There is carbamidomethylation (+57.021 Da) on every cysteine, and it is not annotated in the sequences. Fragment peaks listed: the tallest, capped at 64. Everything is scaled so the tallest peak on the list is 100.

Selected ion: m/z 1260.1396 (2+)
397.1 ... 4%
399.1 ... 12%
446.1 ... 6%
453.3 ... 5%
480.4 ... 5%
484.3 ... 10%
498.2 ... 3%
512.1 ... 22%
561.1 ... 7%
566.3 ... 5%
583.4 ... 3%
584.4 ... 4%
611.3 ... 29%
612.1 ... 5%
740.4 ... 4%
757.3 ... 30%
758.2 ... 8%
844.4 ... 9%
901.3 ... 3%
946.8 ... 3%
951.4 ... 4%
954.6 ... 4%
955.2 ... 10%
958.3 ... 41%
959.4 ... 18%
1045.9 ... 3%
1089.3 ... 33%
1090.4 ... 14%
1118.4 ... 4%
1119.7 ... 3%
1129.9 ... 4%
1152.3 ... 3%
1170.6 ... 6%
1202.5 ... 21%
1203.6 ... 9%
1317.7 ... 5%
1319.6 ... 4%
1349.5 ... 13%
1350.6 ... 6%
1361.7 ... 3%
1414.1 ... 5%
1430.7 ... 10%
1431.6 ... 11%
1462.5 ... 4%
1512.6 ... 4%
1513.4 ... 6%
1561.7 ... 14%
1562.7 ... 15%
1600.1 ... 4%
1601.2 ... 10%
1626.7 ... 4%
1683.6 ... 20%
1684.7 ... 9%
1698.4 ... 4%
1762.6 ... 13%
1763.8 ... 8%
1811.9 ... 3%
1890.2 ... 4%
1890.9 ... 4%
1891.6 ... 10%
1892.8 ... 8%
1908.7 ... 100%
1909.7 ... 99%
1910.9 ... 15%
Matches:
#1 ALVDIVPQGNYFLMGGSPVDNNAK | 0.99
Mods: none; Monoisotopic mass: 2518.2526 Da; Intensity explained: 78%; Backbone bonds with an ion: 16 of 23; Protein's organism: Escherichia coli; Stretches of unproven order: A1-V3, P7-Q8, P18-V19, N21-K24
Identified fragments: b4+ (399.1); y4+ (446.1); b5+ (512.1); y5+ (561.1); a6+ (583.4); b6+ (611.3); b6+ iso1 (612.1); y7+ (757.3); y7+ iso1 (758.2); y8+ (844.4); y9+ (901.3); y18++ (955.2); y10+ (958.3); y10+ iso1 (959.4); y11+ (1089.3); y11+ iso1 (1090.4); y21++ (1118.4); b11+ (1170.6); y12+ (1202.5); y12+ iso1 (1203.6); b12+ (1317.7); y13+ (1349.5); y13+ iso1 (1350.6); b13+ (1430.7); b13+ iso1 (1431.6); y14+ (1512.6); b14+ (1561.7); b14+ iso1 (1562.7); y15+ (1626.7); y16+ (1683.6); y16+ iso1 (1684.7); y18-H2O+ (1890.9); y18+ (1908.7); y18+ iso1 (1909.7)

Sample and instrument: Species: Escherichia coli. Conditions of this sample: material: cells. Proteins were proteolysed with trypsin. Note that the data were acquired on LTQ Orbitrap Elite with CID fragmentation. Fragments were measured at unit resolution, so match them within 0.5 m/z.